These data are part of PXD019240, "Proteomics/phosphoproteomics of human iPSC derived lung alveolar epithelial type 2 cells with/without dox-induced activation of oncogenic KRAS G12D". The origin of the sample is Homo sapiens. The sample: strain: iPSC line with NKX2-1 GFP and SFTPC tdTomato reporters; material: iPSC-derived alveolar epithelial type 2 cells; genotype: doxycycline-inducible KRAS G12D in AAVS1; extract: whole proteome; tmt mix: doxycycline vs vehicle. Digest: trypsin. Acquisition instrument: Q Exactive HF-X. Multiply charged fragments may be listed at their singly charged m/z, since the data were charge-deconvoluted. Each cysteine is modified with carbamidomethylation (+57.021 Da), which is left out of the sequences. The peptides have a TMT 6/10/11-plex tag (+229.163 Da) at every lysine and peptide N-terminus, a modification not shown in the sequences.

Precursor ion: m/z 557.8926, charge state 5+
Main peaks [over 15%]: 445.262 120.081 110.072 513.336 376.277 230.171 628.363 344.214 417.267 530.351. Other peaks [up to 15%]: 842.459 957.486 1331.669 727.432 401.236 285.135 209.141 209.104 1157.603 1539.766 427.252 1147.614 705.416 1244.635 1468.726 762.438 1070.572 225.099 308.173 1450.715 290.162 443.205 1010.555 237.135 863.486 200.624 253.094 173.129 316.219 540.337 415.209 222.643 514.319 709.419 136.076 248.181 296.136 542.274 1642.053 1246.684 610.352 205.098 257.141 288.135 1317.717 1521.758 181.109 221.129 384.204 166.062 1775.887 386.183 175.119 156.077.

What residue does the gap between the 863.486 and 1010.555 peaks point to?
The two peaks differ by 147.069; this matches phenylalanine (F), residue mass 147.068.

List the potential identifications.
NTLFGTFHVAHSSSLDDVDHK
Conf.: almost certain, 99%

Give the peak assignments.
b2+ at 445.262, imm(F) at 120.081, imm(H) at 110.072, y2+ at 513.336, y1+ at 376.277, tag ion at 230.171, y3+ at 628.363, b1+ at 344.214, a2+ at 417.267, a3+ at 530.351, y5+ at 842.459, y6+ at 957.486, y10+ at 1331.669, y4+ at 727.432, int FH at 285.135, int HV-CO at 209.141, int AH at 209.104, y8+ at 1157.603, y12+ at 1539.766, b2-H2O+ at 427.252, b8+ at 1147.614, b4+ at 705.416, y9+ at 1244.635, y11+ at 1468.726, b5+ at 762.438, y7+ at 1070.572, int HS at 225.099, int HVA at 308.173, y11-H2O+ at 1450.715, int GTFH at 443.205, b7+ at 1010.555, int HV at 237.135, b6+ at 863.486, int DH at 253.094, a1+ at 316.219, b3-H2O+ at 540.337, y4-H2O+ at 709.419, int AHS at 296.136, b9+ at 1246.684, y3-H2O+ at 610.352, int FG at 205.098, int FH-CO at 257.141, b10+ at 1317.717, y12-H2O+ at 1521.758, int AH-CO at 181.109, int FHV at 384.204, y14+ at 1775.887, int TFH at 386.183